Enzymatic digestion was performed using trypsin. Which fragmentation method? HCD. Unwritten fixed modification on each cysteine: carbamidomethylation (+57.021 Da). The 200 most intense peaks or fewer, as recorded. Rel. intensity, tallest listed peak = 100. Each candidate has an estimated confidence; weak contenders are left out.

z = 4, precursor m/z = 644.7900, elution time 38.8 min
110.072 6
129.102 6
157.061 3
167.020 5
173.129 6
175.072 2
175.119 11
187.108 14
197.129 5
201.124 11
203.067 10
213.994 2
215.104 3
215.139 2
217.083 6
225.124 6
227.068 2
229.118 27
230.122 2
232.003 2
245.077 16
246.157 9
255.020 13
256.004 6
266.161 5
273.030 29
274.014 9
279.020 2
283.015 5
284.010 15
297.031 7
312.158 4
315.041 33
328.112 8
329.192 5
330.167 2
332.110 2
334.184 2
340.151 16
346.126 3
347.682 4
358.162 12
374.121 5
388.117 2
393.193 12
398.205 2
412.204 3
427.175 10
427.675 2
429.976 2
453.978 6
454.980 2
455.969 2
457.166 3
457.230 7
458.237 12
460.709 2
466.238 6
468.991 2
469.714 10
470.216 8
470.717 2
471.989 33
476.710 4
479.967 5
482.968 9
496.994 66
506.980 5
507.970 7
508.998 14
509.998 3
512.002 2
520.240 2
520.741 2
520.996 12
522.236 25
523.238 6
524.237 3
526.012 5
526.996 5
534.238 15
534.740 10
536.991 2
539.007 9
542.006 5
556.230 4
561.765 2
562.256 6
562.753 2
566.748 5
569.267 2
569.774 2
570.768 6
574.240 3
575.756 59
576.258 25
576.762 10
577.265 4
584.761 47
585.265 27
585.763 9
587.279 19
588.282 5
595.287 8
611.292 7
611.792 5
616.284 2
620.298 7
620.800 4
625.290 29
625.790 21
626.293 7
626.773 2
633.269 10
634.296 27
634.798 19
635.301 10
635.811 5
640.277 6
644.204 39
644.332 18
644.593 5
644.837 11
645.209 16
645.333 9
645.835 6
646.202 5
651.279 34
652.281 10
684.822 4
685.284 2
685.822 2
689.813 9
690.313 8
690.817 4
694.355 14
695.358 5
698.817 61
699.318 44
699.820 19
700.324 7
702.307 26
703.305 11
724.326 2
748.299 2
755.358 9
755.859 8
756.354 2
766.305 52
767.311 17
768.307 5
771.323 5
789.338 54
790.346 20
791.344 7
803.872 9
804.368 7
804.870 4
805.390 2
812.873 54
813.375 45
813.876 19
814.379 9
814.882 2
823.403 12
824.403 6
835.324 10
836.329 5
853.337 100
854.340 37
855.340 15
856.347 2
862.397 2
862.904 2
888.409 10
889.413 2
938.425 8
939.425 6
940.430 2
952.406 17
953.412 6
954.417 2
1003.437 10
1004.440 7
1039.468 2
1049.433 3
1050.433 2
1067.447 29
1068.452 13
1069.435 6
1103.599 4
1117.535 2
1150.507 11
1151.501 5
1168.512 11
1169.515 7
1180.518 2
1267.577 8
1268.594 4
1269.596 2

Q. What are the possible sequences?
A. HKAEEVEDETVELDVSDEEM(ox)AR (confidence 99%)

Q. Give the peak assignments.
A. 110.072 -> imm. H; 173.129 -> int TV-CO; 175.072 -> int SD-CO; 175.119 -> y1; 187.108 -> int VS; 201.124 -> int TV; 203.067 -> int SD; 215.104 -> int DV; 217.083 -> int ED-CO; 227.068 -> int ED-H2O; 229.118 -> int EV; 230.122 -> int EV 13C; 245.077 -> int ED; 246.157 -> y2; 266.161 -> b2; 312.158 -> int ETV-H2O; 329.192 -> y3-CH4SO; 330.167 -> int ETV; 332.110 -> int SDE; 340.151 -> int EEV-H2O; 346.126 -> int DET; 347.682 -> b6^2; 358.162 -> int EEV; 374.121 -> int EDE; 393.193 -> y3; 412.204 -> b7^2; 427.175 -> y7^2; 427.675 -> y7^2 13C; 457.230 -> int VELD; 458.237 -> y4-CH4SO; 460.709 -> b8-H2O^2; 466.238 -> b4; 469.714 -> b8^2; 470.216 -> b8^2 13C; 470.717 -> b8^2 13C2; 476.710 -> y8^2; 522.236 -> y4; 523.238 -> y4 13C; 524.237 -> y4 13C2; 534.238 -> b9^2; 534.740 -> b9^2 13C; 575.756 -> b10-H2O^2; 576.258 -> b10-H2O^2 13C; 576.762 -> b10-H2O^2 13C2; 577.265 -> b10-H2O^2 13C3; 584.761 -> b10^2; 585.265 -> b10^2 13C; 585.763 -> b10^2 13C2; 587.279 -> y5-CH4SO; 588.282 -> y5-CH4SO 13C; 595.287 -> b5; 625.290 -> b11-H2O^2; 625.790 -> b11-H2O^2 13C; 626.293 -> b11-H2O^2 13C2; 633.269 -> y5-H2O; 634.296 -> b11^2; 634.798 -> b11^2 13C; 635.301 -> b11^2 13C2; 651.279 -> y5; 652.281 -> y5 13C; 689.813 -> b12-H2O^2; 690.313 -> b12-H2O^2 13C; 690.817 -> b12-H2O^2 13C2; 694.355 -> b6; 695.358 -> b6 13C; 698.817 -> b12^2; 699.318 -> b12^2 13C; 699.820 -> b12^2 13C2; 700.324 -> b12^2 13C3; 702.307 -> y6-CH4SO; 703.305 -> y6-CH4SO 13C; 748.299 -> y6-H2O; 755.358 -> b13^2; 755.859 -> b13^2 13C; 766.305 -> y6; 767.311 -> y6 13C; 768.307 -> y6 13C2; 789.338 -> y7-CH4SO; 790.346 -> y7-CH4SO 13C; 791.344 -> y7-CH4SO 13C2; 803.872 -> b14-H2O^2; 804.368 -> b14-H2O^2 13C; 804.870 -> b14-H2O^2 13C2; 805.390 -> b7-H2O; 812.873 -> b14^2; 813.375 -> b14^2 13C; 813.876 -> b14^2 13C2; 814.379 -> b14^2 13C3; 823.403 -> b7; 824.403 -> b7 13C; 835.324 -> y7-H2O; 836.329 -> y7-H2O 13C; 853.337 -> y7; 854.340 -> y7 13C; 855.340 -> y7 13C2; 856.347 -> y7 13C3; 888.409 -> y8-CH4SO; 889.413 -> y8-CH4SO 13C; 938.425 -> b8; 939.425 -> b8 13C; 940.430 -> b8 13C2; 952.406 -> y8; 953.412 -> y8 13C; 954.417 -> y8 13C2; 1003.437 -> y9-CH4SO; 1004.440 -> y9-CH4SO 13C; 1049.433 -> y9-H2O; 1050.433 -> y9-H2O 13C; 1150.507 -> b10-H2O; 1151.501 -> b10-H2O 13C; 1168.512 -> b10; 1169.515 -> b10 13C; 1180.518 -> y10; 1267.577 -> b11